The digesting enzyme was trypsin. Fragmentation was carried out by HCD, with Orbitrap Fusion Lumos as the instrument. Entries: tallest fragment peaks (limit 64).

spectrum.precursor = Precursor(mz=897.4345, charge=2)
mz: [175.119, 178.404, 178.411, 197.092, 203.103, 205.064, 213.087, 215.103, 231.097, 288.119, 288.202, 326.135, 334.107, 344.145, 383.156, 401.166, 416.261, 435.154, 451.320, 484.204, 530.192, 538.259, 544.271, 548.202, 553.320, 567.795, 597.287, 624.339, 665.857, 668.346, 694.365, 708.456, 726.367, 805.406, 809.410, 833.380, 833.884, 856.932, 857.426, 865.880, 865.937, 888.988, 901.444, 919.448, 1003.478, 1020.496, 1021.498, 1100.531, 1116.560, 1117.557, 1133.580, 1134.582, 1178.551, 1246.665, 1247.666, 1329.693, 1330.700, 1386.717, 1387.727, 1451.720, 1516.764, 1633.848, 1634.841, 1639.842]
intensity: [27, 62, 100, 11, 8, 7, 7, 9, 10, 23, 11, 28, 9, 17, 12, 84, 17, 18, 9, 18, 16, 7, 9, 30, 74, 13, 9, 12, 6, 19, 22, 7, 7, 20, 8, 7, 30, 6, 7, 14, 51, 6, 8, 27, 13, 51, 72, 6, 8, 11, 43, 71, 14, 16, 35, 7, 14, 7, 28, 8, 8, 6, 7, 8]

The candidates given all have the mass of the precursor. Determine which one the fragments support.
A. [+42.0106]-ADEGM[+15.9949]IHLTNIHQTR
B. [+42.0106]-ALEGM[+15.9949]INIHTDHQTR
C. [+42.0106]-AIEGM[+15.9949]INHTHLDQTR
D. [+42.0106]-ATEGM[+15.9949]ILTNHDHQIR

The answer is D.

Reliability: confident, 99%
Fragment annotation: y1 175.119, b2-H2O 197.092, TE-CO internal 203.103, GM[+15.9949] internal 205.064, TE-H2O internal 213.087, b2 215.103, TE internal 231.097, TEG internal 288.119, y2 288.202, b3-H2O 326.135, EGM[+15.9949] internal 334.107, b3 344.145, b4-H2O 383.156, b4 401.166, y3 416.261, TEGM[+15.9949] internal 435.154, b5-CH4SO 484.204, b5-H2O 530.192, b5 548.202, y4 553.320, b6-CH4SO 597.287, y5 668.346, y6 805.406, y7-H2O 901.444, y7 919.448, y8-NH3 1003.478, y8 1020.496, y9-NH3 1116.560, y9-NH3 M+1 1117.557, y9 1133.580, y10 1246.665, y11-CH4SO 1329.693, y12-CH4SO 1386.717